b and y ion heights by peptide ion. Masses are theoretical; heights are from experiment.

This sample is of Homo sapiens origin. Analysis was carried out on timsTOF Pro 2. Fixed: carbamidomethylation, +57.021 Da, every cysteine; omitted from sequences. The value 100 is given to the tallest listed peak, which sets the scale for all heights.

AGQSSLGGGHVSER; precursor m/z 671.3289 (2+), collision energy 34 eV
<p m="304.162" h="45.7"/> y2
<p m="391.194" h="41.5"/> y3
<p m="490.262" h="45.7"/> y4
<p m="544.273" h="48.2"/> b6
<p m="601.294" h="21.9"/> b7
<p m="627.321" h="35.4"/> y5
<p m="684.342" h="23.2"/> y6
<p m="741.364" h="60.4"/> y7
<p m="798.385" h="100.0"/> y8
<p m="852.396" h="26.8"/> b10
<p m="911.469" h="77.4"/> y9
<p m="951.464" h="18.9"/> b11
<p m="998.501" h="32.3"/> y10
<p m="1085.533" h="34.2"/> y11

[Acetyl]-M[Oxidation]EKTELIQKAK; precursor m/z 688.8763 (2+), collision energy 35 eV
<p m="346.245" h="90.3"/> y3
<p m="474.303" h="28.1"/> y4
<p m="548.238" h="61.2"/> b4
<p m="587.388" h="100.0"/> y5
<p m="677.281" h="35.9"/> b5
<p m="700.472" h="55.3"/> y6
<p m="790.365" h="66.0"/> b6
<p m="829.514" h="86.4"/> y7
<p m="903.449" h="50.5"/> b7
<p m="930.562" h="52.4"/> y8
<p m="1031.508" h="9.7"/> b8
<p m="1058.657" h="45.6"/> y9
<p m="1159.603" h="51.5"/> b9
<p m="1187.699" h="46.6"/> y10
<p m="1230.640" h="49.5"/> b10

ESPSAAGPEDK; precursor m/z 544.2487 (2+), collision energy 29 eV
<p m="262.140" h="53.1"/> y2
<p m="391.182" h="51.6"/> y3
<p m="472.204" h="49.2"/> b5
<p m="488.235" h="29.2"/> y4
<p m="545.257" h="64.6"/> y5
<p m="616.294" h="32.3"/> y6
<p m="687.331" h="60.0"/> y7
<p m="774.363" h="100.0"/> y8
<p m="871.416" h="51.6"/> y9

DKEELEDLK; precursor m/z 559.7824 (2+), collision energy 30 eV
<p m="244.129" h="72.9"/> b2
<p m="373.172" h="78.8"/> b3
<p m="504.266" h="100.0"/> y4
<p m="615.298" h="74.1"/> b5
<p m="617.350" h="60.0"/> y5
<p m="744.341" h="82.4"/> b6
<p m="746.393" h="47.1"/> y6
<p m="859.368" h="50.6"/> b7
<p m="875.436" h="91.7"/> y7
<p m="972.452" h="11.8"/> b8

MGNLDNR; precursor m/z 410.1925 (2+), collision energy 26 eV
<p m="289.162" h="20.1"/> y2
<p m="303.112" h="15.1"/> b3
<p m="404.189" h="27.2"/> y3
<p m="517.273" h="73.2"/> y4
<p m="531.223" h="5.3"/> b5
<p m="631.316" h="25.6"/> y5
<p m="645.266" h="10.3"/> b6
<p m="688.337" h="100.0"/> y6

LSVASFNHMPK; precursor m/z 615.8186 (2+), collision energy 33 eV
<p m="244.166" h="21.3"/> y2
<p m="300.192" h="14.0"/> b3
<p m="375.206" h="15.9"/> y3
<p m="458.261" h="17.5"/> b5
<p m="512.265" h="23.2"/> y4
<p m="605.329" h="24.1"/> b6
<p m="626.308" h="35.9"/> y5
<p m="773.376" h="14.9"/> y6
<p m="856.431" h="6.7"/> b8
<p m="860.408" h="49.8"/> y7
<p m="931.445" h="100.0"/> y8
<p m="987.472" h="16.8"/> b9
<p m="1030.514" h="17.1"/> y9
<p m="1084.524" h="9.8"/> b10
<p m="1117.546" h="7.6"/> y10

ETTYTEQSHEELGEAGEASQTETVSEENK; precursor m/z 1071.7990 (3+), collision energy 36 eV
<p m="390.198" h="100.0"/> y3
<p m="519.241" h="14.7"/> y4
<p m="606.273" h="52.0"/> y5
<p m="726.328" h="32.0"/> y13^2+
<p m="806.389" h="48.0"/> y7
<p m="881.874" h="85.4"/> b16^2+
<p m="883.390" h="74.7"/> y17^2+
<p m="946.395" h="61.3"/> b17^2+
<p m="981.914" h="32.0"/> b18^2+
<p m="1025.430" h="52.0"/> b19^2+
<p m="1036.479" h="57.3"/> y9
<p m="1089.459" h="32.0"/> b20^2+
<p m="1139.983" h="14.7"/> b21^2+
<p m="1164.538" h="18.7"/> y10
<p m="1204.504" h="74.7"/> b22^2+

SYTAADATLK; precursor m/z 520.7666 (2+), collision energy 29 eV
<p m="251.103" h="8.5"/> b2
<p m="260.197" h="8.5"/> y2
<p m="352.150" h="5.4"/> b3
<p m="361.245" h="10.9"/> y3
<p m="423.187" h="3.5"/> b4
<p m="432.282" h="16.6"/> y4
<p m="494.225" h="5.2"/> b5
<p m="547.309" h="6.3"/> y5
<p m="618.346" h="57.1"/> y6
<p m="689.383" h="37.2"/> y7
<p m="790.430" h="100.0"/> y8
<p m="894.420" h="8.5"/> b9
<p m="953.494" h="8.5"/> y9

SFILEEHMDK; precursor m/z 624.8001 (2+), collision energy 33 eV
<p m="235.108" h="22.6"/> b2
<p m="262.140" h="12.2"/> y2
<p m="348.192" h="15.6"/> b3
<p m="393.180" h="23.6"/> y3
<p m="461.276" h="16.1"/> b4
<p m="530.239" h="17.9"/> y4
<p m="590.318" h="7.3"/> b5
<p m="659.282" h="27.3"/> y5
<p m="719.361" h="17.9"/> b6
<p m="788.324" h="49.6"/> y6
<p m="856.420" h="12.5"/> b7
<p m="901.408" h="100.0"/> y7
<p m="1014.492" h="43.6"/> y8
<p m="1102.487" h="5.7"/> b9
<p m="1161.561" h="12.7"/> y9

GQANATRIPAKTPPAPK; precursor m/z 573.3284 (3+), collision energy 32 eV
<p m="244.166" h="39.1"/> y2
<p m="257.124" h="35.3"/> b3
<p m="350.180" h="34.2"/> b7^2+
<p m="371.167" h="29.3"/> b4
<p m="412.255" h="23.4"/> y4
<p m="509.308" h="76.6"/> y5
<p m="510.316" h="33.2"/> y10^2+
<p m="605.339" h="21.7"/> b12^2+
<p m="610.356" h="42.9"/> y6
<p m="674.409" h="46.2"/> y13^2+
<p m="699.353" h="13.0"/> b7
<p m="731.430" h="30.4"/> y14^2+
<p m="737.910" h="31.5"/> b15^2+
<p m="738.451" h="39.7"/> y7
<p m="766.949" h="100.0"/> y15^2+
<p m="786.436" h="31.5"/> b16^2+
<p m="809.488" h="5.4"/> y8
<p m="812.437" h="26.1"/> b8
<p m="906.541" h="32.6"/> y9
<p m="980.527" h="20.7"/> b10
<p m="1019.625" h="31.0"/> y10
<p m="1108.622" h="34.2"/> b11
<p m="1209.670" h="23.4"/> b12